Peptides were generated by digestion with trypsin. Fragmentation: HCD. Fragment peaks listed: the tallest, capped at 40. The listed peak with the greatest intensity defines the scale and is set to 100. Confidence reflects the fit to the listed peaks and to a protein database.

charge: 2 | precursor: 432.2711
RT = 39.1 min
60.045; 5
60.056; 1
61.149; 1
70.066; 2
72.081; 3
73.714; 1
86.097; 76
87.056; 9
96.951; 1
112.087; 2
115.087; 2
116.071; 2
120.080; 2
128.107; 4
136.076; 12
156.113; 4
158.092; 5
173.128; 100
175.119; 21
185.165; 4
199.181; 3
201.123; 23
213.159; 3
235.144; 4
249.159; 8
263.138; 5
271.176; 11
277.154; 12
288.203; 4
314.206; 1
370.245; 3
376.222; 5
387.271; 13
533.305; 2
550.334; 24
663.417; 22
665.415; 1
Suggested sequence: SLLYVIR
Estimated confidence: very strong
Backbone bonds with an ion: 5 of 6
Observed mass: 862.528 Da
Specificity: one end was not made by the enzyme
Peak assignments: 175.119 is y1 | 288.203 is y2 | 387.271 is y3 | 550.334 is y4 | 663.417 is y5 | 201.123 is b2 | 314.206 is b3 | 158.092 is y1-NH3 | 271.176 is y2-NH3 | 370.245 is y3-NH3 | 533.305 is y4-NH3 | 60.045 is a1 | 173.128 is a2 | 185.165 is internal VI-CO | 213.159 is internal VI | 235.144 is internal YV-CO | 249.159 is internal LY-CO | 263.138 is internal YV | 277.154 is internal LY | 376.222 is internal LYV | 72.081 is imm(V) | 86.097 is imm(L/I) | 112.087 is imm(R-NH3) | 136.076 is imm(Y)